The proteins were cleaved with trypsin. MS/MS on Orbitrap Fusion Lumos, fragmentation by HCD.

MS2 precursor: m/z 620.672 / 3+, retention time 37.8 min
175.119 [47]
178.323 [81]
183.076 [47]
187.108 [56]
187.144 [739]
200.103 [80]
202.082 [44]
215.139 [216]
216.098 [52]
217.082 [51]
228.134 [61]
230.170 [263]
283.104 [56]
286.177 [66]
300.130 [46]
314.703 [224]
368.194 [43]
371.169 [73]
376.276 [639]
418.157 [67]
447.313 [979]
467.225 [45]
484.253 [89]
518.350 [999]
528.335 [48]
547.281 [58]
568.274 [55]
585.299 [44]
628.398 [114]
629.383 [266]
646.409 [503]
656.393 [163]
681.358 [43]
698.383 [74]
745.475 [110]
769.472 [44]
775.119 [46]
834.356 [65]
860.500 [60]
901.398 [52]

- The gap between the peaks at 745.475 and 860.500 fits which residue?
  For a gap of 115.025, the match is aspartate (D), with residue mass 115.027.

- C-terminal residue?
  That is lysine (K).

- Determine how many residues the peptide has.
  Number of residues: 16.

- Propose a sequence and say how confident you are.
  TIAQGNLSNTDVQAAK[+229.1629] (very high, 99%)

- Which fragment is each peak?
  187.14 (a2), 200.10 (internal AQ), 202.08 (internal SN), 215.14 (b2), 216.10 (internal NT), 217.08 (internal TD), 228.13 (internal NL), 230.17 (tag ion), 286.18 (b3), 300.13 (internal QGN), 371.17 (internal AQGN), 376.28 (y1), 418.16 (internal SNTD), 447.31 (y2), 518.35 (y3), 568.27 (b6-17), 585.30 (b6), 628.40 (y4-18), 629.38 (y4-17), 646.41 (y4), 681.36 (b7-17), 698.38 (b7), 745.48 (y5), 860.50 (y6)